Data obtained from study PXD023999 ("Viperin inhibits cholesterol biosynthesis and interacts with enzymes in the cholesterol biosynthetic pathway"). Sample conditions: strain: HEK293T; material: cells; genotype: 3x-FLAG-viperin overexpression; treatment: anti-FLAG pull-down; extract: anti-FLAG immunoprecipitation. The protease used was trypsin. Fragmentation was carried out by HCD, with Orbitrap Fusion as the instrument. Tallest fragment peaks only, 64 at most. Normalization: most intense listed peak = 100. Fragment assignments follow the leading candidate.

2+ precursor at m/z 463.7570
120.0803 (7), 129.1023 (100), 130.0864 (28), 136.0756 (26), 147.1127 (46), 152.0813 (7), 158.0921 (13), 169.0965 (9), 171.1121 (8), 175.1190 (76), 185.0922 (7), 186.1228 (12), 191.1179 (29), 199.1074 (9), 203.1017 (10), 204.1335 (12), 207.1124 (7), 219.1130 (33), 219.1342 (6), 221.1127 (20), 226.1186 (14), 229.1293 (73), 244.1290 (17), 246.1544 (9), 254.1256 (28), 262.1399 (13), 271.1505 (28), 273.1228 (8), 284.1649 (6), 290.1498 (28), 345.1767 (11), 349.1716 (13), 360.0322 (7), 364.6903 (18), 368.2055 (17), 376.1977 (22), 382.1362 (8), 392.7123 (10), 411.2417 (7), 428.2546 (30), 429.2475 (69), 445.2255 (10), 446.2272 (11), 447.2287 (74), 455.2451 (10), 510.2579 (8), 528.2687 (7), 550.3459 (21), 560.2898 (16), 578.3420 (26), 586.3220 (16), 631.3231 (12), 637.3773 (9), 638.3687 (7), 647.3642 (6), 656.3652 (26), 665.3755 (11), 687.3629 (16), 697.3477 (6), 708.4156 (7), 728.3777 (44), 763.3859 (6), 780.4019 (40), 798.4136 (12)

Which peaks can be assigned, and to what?
147.1127 is y(1) +K | 262.1399 is y(2) +D | 349.1716 is y(3) +S | 656.3652 is y(6) +PPL | 271.1505 is b(2) +NR | 368.2055 is b(3) +P | 578.3420 is b(5) +PL | 665.3755 is b(6) +S | 780.4019 is b(7) +D | 129.1023 is y(1)-H2O | 130.0864 is y(1)-NH3 | 244.1290 is y(2)-H2O | 445.2255 is y(4)-NH3 | 254.1256 is b(2)-NH3 | 647.3642 is b(6)-H2O | 550.3459 is a(5) | 637.3773 is a(6) | 455.2451 is prec-NH3^2+ | 510.2579 is int. PPLSD

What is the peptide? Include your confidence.
NRPPLSDK, 99%

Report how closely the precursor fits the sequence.
By calculation the m/z is 463.7563, which means an error of +1.4 ppm.

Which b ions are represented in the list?
b2, b3, b5, b6 and b7.